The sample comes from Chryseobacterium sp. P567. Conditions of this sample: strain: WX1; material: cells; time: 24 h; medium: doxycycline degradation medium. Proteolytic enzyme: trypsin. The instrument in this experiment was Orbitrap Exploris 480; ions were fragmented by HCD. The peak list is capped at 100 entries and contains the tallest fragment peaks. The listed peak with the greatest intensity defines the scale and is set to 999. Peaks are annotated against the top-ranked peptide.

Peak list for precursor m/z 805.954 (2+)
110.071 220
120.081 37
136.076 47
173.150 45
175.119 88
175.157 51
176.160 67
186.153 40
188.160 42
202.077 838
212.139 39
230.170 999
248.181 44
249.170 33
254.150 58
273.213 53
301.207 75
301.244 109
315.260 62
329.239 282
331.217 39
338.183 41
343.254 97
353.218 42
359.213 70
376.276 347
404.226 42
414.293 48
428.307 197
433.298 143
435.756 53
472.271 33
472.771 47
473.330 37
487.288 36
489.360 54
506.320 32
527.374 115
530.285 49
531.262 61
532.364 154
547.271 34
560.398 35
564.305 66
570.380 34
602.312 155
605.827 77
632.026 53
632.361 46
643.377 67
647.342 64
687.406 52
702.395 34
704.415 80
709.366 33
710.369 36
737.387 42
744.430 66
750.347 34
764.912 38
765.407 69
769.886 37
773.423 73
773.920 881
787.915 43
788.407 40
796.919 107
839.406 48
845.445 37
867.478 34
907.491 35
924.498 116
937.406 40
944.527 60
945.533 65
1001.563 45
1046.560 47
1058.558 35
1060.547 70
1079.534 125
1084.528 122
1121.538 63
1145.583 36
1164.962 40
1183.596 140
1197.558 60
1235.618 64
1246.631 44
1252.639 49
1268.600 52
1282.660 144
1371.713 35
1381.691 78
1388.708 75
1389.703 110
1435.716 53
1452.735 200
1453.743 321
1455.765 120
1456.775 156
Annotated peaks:
136.076 immonium Y
230.170 tag ion
301.244 a1
329.239 b1
376.276 y1
428.307 b2
433.298 y2
527.374 b3
532.364 y3
687.406 b4
704.415 y5
744.430 b5
867.478 y6
907.491 b6
924.498 y7
1079.534 b8
1084.528 y8
1183.596 y9
1235.618 b10
1282.660 y10
Proposed peptide: [TMT6plex]-VVVC[Carbamidomethyl]GYGDVGK[TMT6plex], very strong
PTMs: a TMT 6/10/11-plex tag on the N-terminus, carbamidomethylation on C4 and a TMT 6/10/11-plex tag on K11; Intensity explained: 34%; Cleavages seen: 9 of 10; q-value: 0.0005